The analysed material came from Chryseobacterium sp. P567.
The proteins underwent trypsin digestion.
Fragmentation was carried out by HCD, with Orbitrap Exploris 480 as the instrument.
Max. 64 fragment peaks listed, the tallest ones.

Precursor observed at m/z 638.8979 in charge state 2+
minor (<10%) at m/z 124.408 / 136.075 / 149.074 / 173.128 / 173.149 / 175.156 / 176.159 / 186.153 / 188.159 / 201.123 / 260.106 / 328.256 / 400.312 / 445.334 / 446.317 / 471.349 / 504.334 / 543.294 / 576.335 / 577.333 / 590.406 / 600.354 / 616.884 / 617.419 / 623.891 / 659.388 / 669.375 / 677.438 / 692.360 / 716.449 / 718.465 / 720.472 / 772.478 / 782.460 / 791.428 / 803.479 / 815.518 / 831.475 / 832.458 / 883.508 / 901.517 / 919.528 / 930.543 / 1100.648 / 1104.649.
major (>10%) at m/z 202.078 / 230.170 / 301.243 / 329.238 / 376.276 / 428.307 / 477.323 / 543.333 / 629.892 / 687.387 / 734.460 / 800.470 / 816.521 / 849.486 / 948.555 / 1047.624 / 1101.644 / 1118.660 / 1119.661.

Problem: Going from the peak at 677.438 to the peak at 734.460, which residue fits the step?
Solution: Spacing 57.022 -> glycine (G), residue mass 57.021.

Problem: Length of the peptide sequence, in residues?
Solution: Its length is 8 residues.

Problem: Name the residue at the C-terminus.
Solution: K, that is, lysine.

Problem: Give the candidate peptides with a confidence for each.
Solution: [TMT6plex]-VVN[Deamidated]GSITK[TMT6plex]
Match probability: 0.99

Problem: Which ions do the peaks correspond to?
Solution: 376.276 is y1, 477.323 is y2, 590.406 is y3, 677.438 is y4, 734.460 is y5, 849.486 is y6, 948.555 is y7, 329.238 is b1, 428.307 is b2, 543.333 is b3, 600.354 is b4, 687.387 is b5, 800.470 is b6, 901.517 is b7, 716.449 is y5-H2O, 831.475 is y6-H2O, 832.458 is y6-NH3, 930.543 is y7-H2O, 669.375 is b5-H2O, 782.460 is b6-H2O, 883.508 is b7-H2O, 301.243 is a1, 400.312 is a2, 659.388 is a5, 772.478 is a6, 629.892 is prec-H2O++, 173.128 is int. SI-CO, 201.123 is int. SI, 230.170 is whole tag

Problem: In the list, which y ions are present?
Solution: y1, y2, y3, y4, y5, y6 and y7.

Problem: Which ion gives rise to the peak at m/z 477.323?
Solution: The annotation at m/z 477.323 is y2, which stands for the last 2 residues (TK), charge 1+.

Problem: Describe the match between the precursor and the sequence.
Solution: Error in ppm: +0.7 (calculated m/z 638.8975).

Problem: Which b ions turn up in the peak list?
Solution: b1, b2, b3, b4, b5, b6 and b7.